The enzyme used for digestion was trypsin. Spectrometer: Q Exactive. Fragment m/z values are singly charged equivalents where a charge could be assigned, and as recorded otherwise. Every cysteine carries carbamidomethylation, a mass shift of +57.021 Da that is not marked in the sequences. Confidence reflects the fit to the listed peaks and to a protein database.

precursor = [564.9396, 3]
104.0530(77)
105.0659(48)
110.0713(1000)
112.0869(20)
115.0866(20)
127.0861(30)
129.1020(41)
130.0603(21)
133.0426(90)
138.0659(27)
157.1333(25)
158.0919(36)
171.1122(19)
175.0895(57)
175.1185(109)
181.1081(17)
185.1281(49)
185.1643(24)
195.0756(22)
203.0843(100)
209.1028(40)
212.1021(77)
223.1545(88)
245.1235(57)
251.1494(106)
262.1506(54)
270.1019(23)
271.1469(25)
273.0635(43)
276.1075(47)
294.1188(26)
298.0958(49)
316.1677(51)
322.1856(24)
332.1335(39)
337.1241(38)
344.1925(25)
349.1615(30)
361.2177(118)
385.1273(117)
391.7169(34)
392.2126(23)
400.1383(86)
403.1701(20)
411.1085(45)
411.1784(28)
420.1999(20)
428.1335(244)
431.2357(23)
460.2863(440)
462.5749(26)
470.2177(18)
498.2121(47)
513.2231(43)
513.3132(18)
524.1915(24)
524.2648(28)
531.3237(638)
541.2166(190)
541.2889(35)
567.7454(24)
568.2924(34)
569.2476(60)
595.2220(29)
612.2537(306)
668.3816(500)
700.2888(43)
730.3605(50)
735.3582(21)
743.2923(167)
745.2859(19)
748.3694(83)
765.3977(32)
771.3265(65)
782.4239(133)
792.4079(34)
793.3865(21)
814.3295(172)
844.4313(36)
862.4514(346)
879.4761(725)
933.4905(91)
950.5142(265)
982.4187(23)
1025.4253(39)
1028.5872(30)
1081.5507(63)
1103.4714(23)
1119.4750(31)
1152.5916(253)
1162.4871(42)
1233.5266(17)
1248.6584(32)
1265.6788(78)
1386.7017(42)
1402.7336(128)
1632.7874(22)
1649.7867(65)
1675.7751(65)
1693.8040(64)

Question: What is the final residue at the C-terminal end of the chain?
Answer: Arginine (R).

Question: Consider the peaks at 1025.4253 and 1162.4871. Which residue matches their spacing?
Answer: The residue mass of histidine (H) is 137.0589, which matches the gap of 137.0618.

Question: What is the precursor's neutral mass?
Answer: It comes to 1691.797 Da, via (m/z − 1.00728) × 3.

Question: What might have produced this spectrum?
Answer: (carb)-SCHLAMAPNHAVVSR, probable, 90%

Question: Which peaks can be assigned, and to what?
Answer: 104.0530 [immonium M], 110.0713 [immonium H], 112.0869 [immonium R-NH3], 133.0426 [immonium C(cam)], 157.1333 [int. LA-CO], 158.0919 [y_1-NH3], 171.1122 [int. AV], 175.0895 [int. AM-CO], 175.1185 [y_1], 181.1081 [int. HA-CO], 185.1281 [int. LA], 203.0843 [int. AM], 209.1028 [int. HA], 212.1021 [int. PN], 223.1545 [int. HL-CO], 245.1235 [y_2-NH3], 251.1494 [int. HL], 262.1506 [y_2], 270.1019 [int. CH-CO], 273.0635 [b_2-H2O], 298.0958 [int. CH], 316.1677 [int. LAM], 322.1856 [int. HLA], 344.1925 [y_3-NH3], 349.1615 [int. PNH], 361.2177 [y_3], 391.7169 [y_7++], 400.1383 [a_3], 411.1784 [int. CHL], 420.1999 [int. APNH], 428.1335 [b_3], 431.2357 [y_8-H2O++], 460.2863 [y_4], 513.2231 [a_4], 513.3132 [y_5-H2O], 531.3237 [y_5], 541.2166 [b_4], 612.2537 [b_5], 668.3816 [y_6], 743.2923 [b_6], 765.3977 [y_7-NH3], 782.4239 [y_7], 814.3295 [b_7], 862.4514 [y_8-NH3], 879.4761 [y_8], 933.4905 [y_9-NH3], 950.5142 [y_9], 1025.4253 [b_9], 1081.5507 [y_10], 1152.5916 [y_11], 1162.4871 [b_10], 1233.5266 [b_11], 1248.6584 [y_12-NH3], 1265.6788 [y_12], 1402.7336 [y_13]

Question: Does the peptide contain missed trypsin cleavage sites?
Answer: Missed cleavages: none.